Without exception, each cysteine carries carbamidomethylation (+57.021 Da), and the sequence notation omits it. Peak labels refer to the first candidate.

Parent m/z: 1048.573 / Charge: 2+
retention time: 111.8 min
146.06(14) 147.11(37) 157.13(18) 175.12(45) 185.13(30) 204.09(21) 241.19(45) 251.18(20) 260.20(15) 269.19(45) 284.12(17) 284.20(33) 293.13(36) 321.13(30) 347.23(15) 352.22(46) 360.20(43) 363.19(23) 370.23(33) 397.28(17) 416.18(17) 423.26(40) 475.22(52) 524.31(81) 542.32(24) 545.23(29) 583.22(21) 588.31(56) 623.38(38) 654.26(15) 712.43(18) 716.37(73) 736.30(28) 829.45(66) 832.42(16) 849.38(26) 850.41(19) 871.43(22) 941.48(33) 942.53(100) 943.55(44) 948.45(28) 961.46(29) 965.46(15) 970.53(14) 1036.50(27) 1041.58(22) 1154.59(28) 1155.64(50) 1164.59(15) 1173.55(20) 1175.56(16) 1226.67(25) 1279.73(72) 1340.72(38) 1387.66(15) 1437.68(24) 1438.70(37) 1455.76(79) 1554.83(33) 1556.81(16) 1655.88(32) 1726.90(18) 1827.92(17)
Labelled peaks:
| m/z | ion |
|---|---|
| 175.12 | y1 |
| 360.20 | y3 |
| 475.22 | y4 |
| 588.31 | y5 |
| 716.37 | y6 |
| 829.45 | y7 |
| 942.53 | y8 |
| 1155.64 | y10 |
| 1226.67 | y11 |
| 1340.72 | y12 |
| 1455.76 | y13 |
| 1554.83 | y14 |
| 1655.88 | y15 |
| 1726.90 | y16 |
| 269.19 | b2 |
| 370.23 | b3 |
| 542.32 | b5 |
| 941.48 | b9 |
| 1154.59 | b11 |
| 251.18 | b2-H2O |
| 352.22 | b3-H2O |
| 423.26 | b4-H2O |
| 524.31 | b5-H2O |
| 623.38 | b6-H2O |
| 241.19 | a2 |
Putative peptide: [Acetyl]-ILTATVDNANVLLQIDNAR - favoured
Measured neutral mass: 2095.131 Da

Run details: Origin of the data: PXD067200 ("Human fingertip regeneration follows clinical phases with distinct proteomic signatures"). The origin of the sample is Homo sapiens. Conditions of this sample: material: wound fluid; clinical group: fingertip amputation wound; treatment: silicone finger cap. Enzyme: trypsin. MS used: Q Exactive HF.